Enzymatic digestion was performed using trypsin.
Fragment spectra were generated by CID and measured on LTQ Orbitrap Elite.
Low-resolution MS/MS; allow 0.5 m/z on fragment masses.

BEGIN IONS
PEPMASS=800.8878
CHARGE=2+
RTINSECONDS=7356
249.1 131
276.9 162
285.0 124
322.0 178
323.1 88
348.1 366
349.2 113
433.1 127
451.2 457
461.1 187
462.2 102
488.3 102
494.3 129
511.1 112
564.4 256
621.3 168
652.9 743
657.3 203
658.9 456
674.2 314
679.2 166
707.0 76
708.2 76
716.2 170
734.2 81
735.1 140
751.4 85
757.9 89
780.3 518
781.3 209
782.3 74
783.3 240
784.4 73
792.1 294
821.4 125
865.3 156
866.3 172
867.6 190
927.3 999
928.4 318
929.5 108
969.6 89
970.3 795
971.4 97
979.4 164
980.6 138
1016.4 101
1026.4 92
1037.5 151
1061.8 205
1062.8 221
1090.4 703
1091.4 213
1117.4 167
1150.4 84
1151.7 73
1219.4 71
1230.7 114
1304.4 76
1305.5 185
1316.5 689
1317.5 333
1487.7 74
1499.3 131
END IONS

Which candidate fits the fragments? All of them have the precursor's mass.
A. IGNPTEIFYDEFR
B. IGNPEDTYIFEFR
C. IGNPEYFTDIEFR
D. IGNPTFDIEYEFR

Candidate C. b and y ions matched: 9 for A, 12 for B, 18 for C and 10 for D.

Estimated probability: 99%
What each peak is:
y(2): 322.0
y(3): 451.2
y(5): 679.2
y(6): 780.3
y(7): 927.3
y(8): 1090.4
y(9): 1219.4
y(10): 1316.5
y(10)^2+: 658.9
y(12): 1487.7
b(3): 285.0
b(5): 511.1
b(6): 674.2
b(9): 1037.5
b(10): 1150.4
y(3)-H2O: 433.1
y(11)-H2O^2+: 707.0
b(6)-NH3: 657.3
y(6) iso1: 781.3
y(7) iso1: 928.4
y(8) iso1: 1091.4
y(10) iso1: 1317.5